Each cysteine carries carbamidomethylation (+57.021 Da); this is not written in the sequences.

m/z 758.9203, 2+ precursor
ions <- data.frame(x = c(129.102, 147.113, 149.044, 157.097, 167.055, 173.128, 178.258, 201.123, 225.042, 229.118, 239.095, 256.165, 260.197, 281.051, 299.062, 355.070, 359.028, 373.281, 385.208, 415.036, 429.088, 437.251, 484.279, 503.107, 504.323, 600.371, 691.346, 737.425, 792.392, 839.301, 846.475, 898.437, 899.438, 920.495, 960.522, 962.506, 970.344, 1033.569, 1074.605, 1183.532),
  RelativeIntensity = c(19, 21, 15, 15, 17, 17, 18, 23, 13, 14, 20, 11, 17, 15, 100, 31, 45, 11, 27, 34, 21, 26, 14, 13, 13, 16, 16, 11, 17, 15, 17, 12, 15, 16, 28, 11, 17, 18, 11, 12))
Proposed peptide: (+43.01)-LVEVIKTPMTSQK - very likely
Theoretical neutral mass: 1515.8331 Da; Intensity explained: 22%; Precursor neutral mass: 1515.826 Da; Residues whose order the peaks leave open: P8-Q12
Fragment assignments: 129.10: a1, 147.11: y1, 157.10: b1, 256.17: b2, 385.21: b3, 484.28: b4, 691.35: y6, 792.39: y7, 920.50: y8, 1033.57: y9

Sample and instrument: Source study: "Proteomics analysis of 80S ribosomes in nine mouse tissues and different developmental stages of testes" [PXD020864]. Derived from Mus musculus. Sample details: material: liver; time: adult; extract: 80S ribosome (monosome) proteins. Peptides were produced with trypsin as the protease. Mass spectrometer Orbitrap Fusion Lumos, fragmentation HCD.